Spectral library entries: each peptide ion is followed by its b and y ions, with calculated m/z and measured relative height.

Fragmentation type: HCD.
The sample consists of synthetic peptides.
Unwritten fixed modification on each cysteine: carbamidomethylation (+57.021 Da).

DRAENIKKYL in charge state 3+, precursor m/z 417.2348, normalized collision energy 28
(132.102 543) [y1]
(236.611 50) [b4++]
(272.135 94) [b2]
(276.181 51) [y4++]
(293.633 48) [b5++]
(295.165 205) [y2]
(332.723 156) [y5++]
(343.172 147) [b3]
(389.745 123) [y6++]
(414.222 30) [b7++]
(423.260 216) [y3]
(472.215 543) [b4]
(478.270 847) [b8++]
(489.785 79) [y8++]
(551.355 501) [y4]
(559.801 880) [b9++]
(586.258 1000) [b5]
(664.439 66) [y5]
(699.342 361) [b6]
(827.437 558) [b7]
(955.532 13) [b8]

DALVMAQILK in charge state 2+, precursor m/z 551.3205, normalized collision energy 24
(147.113 61) [y1]
(187.071 276) [b2]
(260.197 30) [y2]
(300.155 622) [b3]
(352.212 11) [y6++]
(373.281 22) [y3]
(399.224 230) [b4]
(401.746 21) [y7++]
(458.288 104) [y8++]
(501.340 49) [y4]
(530.264 38) [b5]
(572.377 208) [y5]
(601.301 13) [b6]
(703.417 1000) [y6]
(729.360 10) [b7]
(802.486 764) [y7]
(842.444 27) [b8]
(915.570 153) [y8]
(955.528 13) [b9]

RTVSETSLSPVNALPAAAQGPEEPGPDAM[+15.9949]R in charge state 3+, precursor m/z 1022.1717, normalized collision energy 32
(175.119 43) [y1]
(258.156 13) [b2]
(322.154 23) [y2]
(357.224 26) [b3]
(380.176 42) [y7++]
(393.191 118) [y3]
(444.257 9) [b4]
(481.251 54) [b9++]
(529.777 37) [b10++]
(557.745 55) [y10++]
(573.299 52) [b5]
(579.312 40) [b11++]
(586.256 29) [y11++]
(605.271 38) [y5]
(636.333 66) [b12++]
(650.285 17) [y12++]
(662.293 30) [y6]
(671.852 1000) [b13++]
(674.347 45) [b6]
(728.394 40) [b14++]
(759.345 570) [y7]
(761.379 67) [b7]
(776.920 14) [b15++]
(805.367 166) [y16++]
(812.439 15) [b16++]
(874.463 220) [b8]
(883.476 9) [b18++]
(888.388 66) [y8]
(961.495 491) [b9]
(976.016 33) [b20++]
(1017.431 14) [y9]
(1052.510 13) [y21++]
(1114.483 214) [y10]
(1157.616 111) [b11]
(1171.505 297) [y11]
(1271.659 46) [b12]
(1299.563 61) [y12]
(1342.696 157) [b13]
(1370.600 63) [y13]
(1441.638 34) [y14]
(1455.780 454) [b14]
(1512.675 13) [y15]
(1609.728 243) [y16]
(1623.870 15) [b16]
(1694.907 20) [b17]
(1765.944 15) [b18]
(1894.003 16) [b19]
(1951.024 16) [b20]

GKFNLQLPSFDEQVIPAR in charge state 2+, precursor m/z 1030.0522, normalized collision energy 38
(175.119 307) [y1]
(186.124 248) [b2]
(333.192 125) [b3]
(343.209 514) [y3]
(456.293 136) [y4]
(555.361 54) [y5]
(560.319 69) [b5]
(683.420 150) [y6]
(801.462 28) [b7]
(812.462 549) [y7]
(927.489 72) [y8]
(1074.558 45) [y9]
(1161.590 99) [y10]
(1258.643 1000) [y11]
(1371.727 227) [y12]
(1499.785 95) [y13]
(1612.869 34) [y14]
(1726.912 35) [y15]

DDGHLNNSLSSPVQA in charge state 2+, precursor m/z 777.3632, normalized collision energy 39
(218.114 474) [y2]
(317.182 35) [y3]
(414.235 203) [y4]
(425.142 1000) [b4]
(427.175 120) [b8++]
(538.226 566) [b5]
(652.269 310) [b6]
(766.311 246) [b7]
(853.344 384) [b8]
(966.428 104) [b9]

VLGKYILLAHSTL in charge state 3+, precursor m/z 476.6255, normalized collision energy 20
(132.102 83) [y1]
(213.160 230) [b2]
(233.150 21) [y2]
(320.182 11) [y3]
(321.184 89) [y6++]
(337.715 34) [b6++]
(377.727 71) [y7++]
(394.257 101) [b7++]
(398.276 9) [b4]
(434.269 36) [y8++]
(450.799 27) [b8++]
(457.241 55) [y4]
(486.318 2) [b9++]
(515.800 3) [y9++]
(528.278 224) [y5]
(554.847 23) [b10++]
(561.340 21) [b5]
(579.848 10) [y10++]
(598.364 41) [b11++]
(608.358 1000) [y11++]
(641.362 374) [y6]
(648.887 188) [b12++]
(664.900 533) [y12++]
(674.424 238) [b6]
(754.446 119) [y7]
(787.508 126) [b7]
(867.530 22) [y8]
(900.592 5) [b8]
(971.629 6) [b9]
(1030.593 34) [y9]

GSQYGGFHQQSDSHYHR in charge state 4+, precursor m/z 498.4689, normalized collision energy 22
(145.061 96) [b2]
(175.119 13) [y1]
(273.119 50) [b3]
(306.654 5) [y4++]
(312.178 6) [y2]
(350.170 90) [y5++]
(432.194 23) [y10+++]
(436.183 29) [b4]
(451.199 10) [y7++]
(475.241 16) [y3]
(481.217 31) [y11+++]
(500.224 70) [y12+++]
(515.228 11) [y8++]
(519.231 576) [y13+++]
(573.585 1000) [y14+++]
(579.258 18) [y9++]
(612.300 5) [y4]
(616.272 174) [y15+++]
(646.768 10) [b12++]
(647.787 16) [y10++]
(778.343 24) [y13++]
(859.875 5) [y14++]

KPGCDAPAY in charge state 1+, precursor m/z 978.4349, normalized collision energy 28
(226.155 63) [b2]
(283.176 14) [b3]
(350.171 301) [y3]
(421.208 48) [y4]
(443.207 66) [b4]
(558.234 519) [b5]
(629.271 1000) [b6]
(696.266 31) [y6]
(726.324 54) [b7]
(753.287 120) [y7]
(797.361 232) [b8]
(850.340 343) [y8]